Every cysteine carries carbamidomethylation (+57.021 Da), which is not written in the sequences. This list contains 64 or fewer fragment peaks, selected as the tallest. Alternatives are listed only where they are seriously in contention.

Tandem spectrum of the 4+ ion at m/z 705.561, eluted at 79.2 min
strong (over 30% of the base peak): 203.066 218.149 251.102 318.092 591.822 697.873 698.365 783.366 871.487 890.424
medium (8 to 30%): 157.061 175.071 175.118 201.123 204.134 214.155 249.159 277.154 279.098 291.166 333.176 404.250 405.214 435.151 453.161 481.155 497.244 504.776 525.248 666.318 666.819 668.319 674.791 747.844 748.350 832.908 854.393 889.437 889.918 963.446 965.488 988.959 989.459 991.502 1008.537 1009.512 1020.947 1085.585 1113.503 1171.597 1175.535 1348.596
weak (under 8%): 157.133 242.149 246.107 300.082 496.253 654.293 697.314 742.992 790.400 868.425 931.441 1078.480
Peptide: SGDYLENDM(ox)NVAYRPSHADATYDAK 0.98
Modified residues: oxidation on M9
Formula: C119H175N33O45S
Calculated mass: 2818.2141 Da
Residues the ladder does not order: S1-N7, V11-A12, S16-H17, A20-Y22, A24-K25
What each peak is: 218.149: y2 +AK, 333.176: y3 +D, 668.319: y6 +ATY, 783.366: y7 +D, 854.393: y8 +A, 1078.480: y10 +SH, 1175.535: y11 +P, 666.318: y12 2+ +R, 747.844: y13 2+ +Y, 832.908: y15 2+ +VA, 889.918: y16 2+ +N, 963.446: y17 2+ +M(ox), 1020.947: y18 2+ +D, 201.123: y2-NH3, 931.441: y17-CH4SO 2+, 988.959: y18-CH4SO 2+, 666.819: y12 2+ 13C, 748.350: y13 2+ 13C, 890.424: y16 2+ 13C, 989.459: y18-CH4SO 2+ 13C

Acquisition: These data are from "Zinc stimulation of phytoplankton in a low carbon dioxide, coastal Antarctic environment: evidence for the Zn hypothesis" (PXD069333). Shipboard incubation experiments with natural coastal Antarctic phytoplankton communities tested whether zinc, iron and vitamin B12 limit growth. Seawater was amended with iron, zinc, B12, combinations, or the iron chelator desferrioxamine B, and the biomass was analysed by metaproteomics to detect zinc and iron stress proteins. The protease here was trypsin. Instrument for these spectra: Orbitrap Fusion.